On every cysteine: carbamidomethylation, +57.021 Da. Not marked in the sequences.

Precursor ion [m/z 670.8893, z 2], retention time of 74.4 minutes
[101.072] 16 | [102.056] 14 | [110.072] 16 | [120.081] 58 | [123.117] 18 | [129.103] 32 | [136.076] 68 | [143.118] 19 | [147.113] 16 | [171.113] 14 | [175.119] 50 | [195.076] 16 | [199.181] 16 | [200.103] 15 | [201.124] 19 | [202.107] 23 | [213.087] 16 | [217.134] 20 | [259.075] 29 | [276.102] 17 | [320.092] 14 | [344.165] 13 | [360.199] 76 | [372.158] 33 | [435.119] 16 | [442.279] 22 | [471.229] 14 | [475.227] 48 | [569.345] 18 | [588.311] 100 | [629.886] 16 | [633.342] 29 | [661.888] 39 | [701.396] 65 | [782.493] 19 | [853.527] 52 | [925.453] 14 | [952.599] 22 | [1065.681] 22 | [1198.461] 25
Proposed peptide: QM(+15.99)LVALNLPGIR
Confidence in the match: very high
Modified residues: oxidation on M2 | Elemental formula: C59H105N17O16S | Precursor mass error: -0.4 ppm | Bonds covered: 6 of 11 | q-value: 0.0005 | Taxon: Ectocarpus siliculosus | Residues whose order the peaks leave open: Q1-M2, L6-L8, P9-I11
Peak annotations: 101.072 (a1); 175.119 (y1); 259.075 (b2-NH3); 276.102 (b2); 372.158 (b3-NH3); 442.279 (y4); 471.229 (b4-NH3); 661.888 (p-H2O++); 782.493 (y7); 853.527 (y8); 952.599 (y9); 1065.681 (y10)
Another precursor seems to contribute: YDGTVEVDGM(+15.99)DLILDGQR, charge 3, m/z 671.31; its peaks: 360.199 (y3); 475.227 (y4); 588.311 (y5); 701.396 (y6); 1198.461 (b11)

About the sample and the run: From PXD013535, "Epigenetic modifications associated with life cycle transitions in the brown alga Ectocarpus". Source species: Ectocarpus siliculosus. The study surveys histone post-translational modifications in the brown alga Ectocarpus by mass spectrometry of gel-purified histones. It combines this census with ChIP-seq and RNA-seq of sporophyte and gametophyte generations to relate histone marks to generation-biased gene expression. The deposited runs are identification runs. Conditions of this sample: strain: Ec32; material: histones from isolated nuclei; extract: acid-extracted histones, SDS-PAGE gel band, protease digest. The proteins were cleaved with trypsin. For these measurements the instrument was Q Exactive HF-X and fragmentation was done by HCD.